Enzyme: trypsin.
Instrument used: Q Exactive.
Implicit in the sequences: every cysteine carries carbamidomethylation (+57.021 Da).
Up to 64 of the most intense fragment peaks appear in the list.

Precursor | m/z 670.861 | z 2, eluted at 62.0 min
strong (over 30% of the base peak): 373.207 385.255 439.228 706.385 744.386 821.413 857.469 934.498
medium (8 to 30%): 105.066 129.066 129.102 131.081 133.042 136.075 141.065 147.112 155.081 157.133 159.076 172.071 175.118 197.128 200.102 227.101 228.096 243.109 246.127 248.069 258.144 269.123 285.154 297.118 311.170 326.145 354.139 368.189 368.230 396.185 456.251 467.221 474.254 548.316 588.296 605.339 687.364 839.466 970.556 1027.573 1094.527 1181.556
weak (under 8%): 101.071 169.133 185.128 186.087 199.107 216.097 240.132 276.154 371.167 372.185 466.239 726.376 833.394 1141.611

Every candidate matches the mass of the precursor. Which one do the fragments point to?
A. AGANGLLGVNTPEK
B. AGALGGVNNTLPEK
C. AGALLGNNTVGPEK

A

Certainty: 0.99
Interpreted peaks: 147.11 -> y1 +K, 276.15 -> y2 +E, 373.21 -> y3 +P, 474.25 -> y4 +T, 588.30 -> y5 +N, 687.36 -> y6 +V, 744.39 -> y7 +G, 857.47 -> y8 +L, 970.56 -> y9 +L, 1027.57 -> y10 +G, 1141.61 -> y11 +N, 129.07 -> b2 +AG, 200.10 -> b3 +A, 371.17 -> b5 +NG, 129.10 -> y1-18, 258.14 -> y2-18, 726.38 -> y7-18, 839.47 -> y8-18, 297.12 -> b4-17, 354.14 -> b5-17, 466.24 -> b6-18, 467.22 -> b6-17, 101.07 -> a2, 172.07 -> internal NG, 186.09 -> internal AN, 199.11 -> internal TP, 216.10 -> internal NT, 227.10 -> internal PE, 243.11 -> internal GAN, 285.15 -> internal NGL, 372.19 -> internal GVNT